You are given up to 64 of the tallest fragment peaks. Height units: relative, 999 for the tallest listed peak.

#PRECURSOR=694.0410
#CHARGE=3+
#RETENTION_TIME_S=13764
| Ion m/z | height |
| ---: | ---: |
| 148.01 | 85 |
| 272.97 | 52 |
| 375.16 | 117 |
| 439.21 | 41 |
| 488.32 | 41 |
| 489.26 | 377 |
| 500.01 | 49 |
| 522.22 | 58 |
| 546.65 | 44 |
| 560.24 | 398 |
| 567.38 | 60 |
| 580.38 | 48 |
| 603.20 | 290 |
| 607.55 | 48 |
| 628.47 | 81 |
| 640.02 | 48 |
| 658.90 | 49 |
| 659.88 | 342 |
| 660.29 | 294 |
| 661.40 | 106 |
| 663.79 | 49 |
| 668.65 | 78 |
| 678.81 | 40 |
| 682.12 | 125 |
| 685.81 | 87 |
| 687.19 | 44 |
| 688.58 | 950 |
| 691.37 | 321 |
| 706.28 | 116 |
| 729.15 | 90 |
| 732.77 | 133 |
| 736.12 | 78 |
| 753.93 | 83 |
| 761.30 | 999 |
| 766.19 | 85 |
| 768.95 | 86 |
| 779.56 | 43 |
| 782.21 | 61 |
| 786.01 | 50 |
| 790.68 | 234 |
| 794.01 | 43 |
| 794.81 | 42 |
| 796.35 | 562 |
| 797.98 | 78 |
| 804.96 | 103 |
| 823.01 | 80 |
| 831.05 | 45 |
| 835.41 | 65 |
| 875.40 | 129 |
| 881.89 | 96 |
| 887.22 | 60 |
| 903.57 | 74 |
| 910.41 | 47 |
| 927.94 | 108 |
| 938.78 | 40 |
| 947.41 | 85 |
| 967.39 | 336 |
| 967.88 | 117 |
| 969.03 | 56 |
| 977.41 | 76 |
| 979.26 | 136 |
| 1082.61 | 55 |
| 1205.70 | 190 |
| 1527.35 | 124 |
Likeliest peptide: FGIAVSSEVMAILAMANDLK
Estimated confidence: 90%
Calculated mass: 2079.0744 Da | Error: +12.8 ppm | Protein: Formate--tetrahydrofolate ligase (fhs, K0NKT5) | Protein positions: 220-239 | Precursor neutral mass: 2079.101 Da
Annotation:
y3: 375.16
b5: 488.32
y4: 489.26
b11 2+: 546.65
y5: 560.24
b12 2+: 603.20
b13 2+: 659.88
y6: 691.37
b15 2+: 761.30
b16 2+: 796.35
y8: 875.40
y17 2+: 881.89
b19 2+: 967.88
b12: 1205.70

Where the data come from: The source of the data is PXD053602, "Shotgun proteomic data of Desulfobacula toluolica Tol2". The sample derives from Desulfobacula toluolica Tol2. Protease for the digest: trypsin. Data were collected on Bruker Daltonics amaZon series. Fragments were measured at unit resolution, so match them within 0.5 m/z.